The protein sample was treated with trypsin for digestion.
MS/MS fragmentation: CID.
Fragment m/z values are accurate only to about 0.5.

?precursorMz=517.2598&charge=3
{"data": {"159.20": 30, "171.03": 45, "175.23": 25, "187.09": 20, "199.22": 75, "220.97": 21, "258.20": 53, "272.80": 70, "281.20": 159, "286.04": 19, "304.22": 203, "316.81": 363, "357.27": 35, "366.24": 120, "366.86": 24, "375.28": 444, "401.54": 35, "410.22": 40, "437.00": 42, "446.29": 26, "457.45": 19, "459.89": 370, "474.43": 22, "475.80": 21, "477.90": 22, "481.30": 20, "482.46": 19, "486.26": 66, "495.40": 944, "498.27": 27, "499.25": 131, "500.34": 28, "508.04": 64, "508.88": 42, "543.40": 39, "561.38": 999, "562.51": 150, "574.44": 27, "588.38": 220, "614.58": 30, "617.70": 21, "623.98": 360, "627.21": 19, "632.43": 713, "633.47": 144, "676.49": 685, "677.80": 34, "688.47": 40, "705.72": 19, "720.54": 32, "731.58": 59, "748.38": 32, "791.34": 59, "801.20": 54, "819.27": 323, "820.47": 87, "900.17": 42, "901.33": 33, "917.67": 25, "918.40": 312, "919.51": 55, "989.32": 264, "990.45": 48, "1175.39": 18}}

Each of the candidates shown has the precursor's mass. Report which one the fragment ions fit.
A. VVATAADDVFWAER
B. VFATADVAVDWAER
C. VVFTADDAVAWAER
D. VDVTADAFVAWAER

Option C.

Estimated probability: 99%
Annotated peaks:
- Imm-W, 159.20
- y1+, 175.23
- b2+, 199.22
- y4++, 281.20
- y2+, 304.22
- y5++, 316.81
- y3-H2O+, 357.27
- y3+, 375.28
- b8++, 410.22
- b10++, 495.40
- y4+, 561.38
- y4+ isotope, 562.51
- b11++, 588.38
- b12++, 623.98
- y5+, 632.43
- y12++, 676.49
- b13++, 688.47
- y6+, 731.58
- b7+, 748.38
- b8+, 819.27
- y8+, 917.67
- b9+, 918.40
- b9+ isotope, 919.51
- b10+, 989.32
- b10+ isotope, 990.45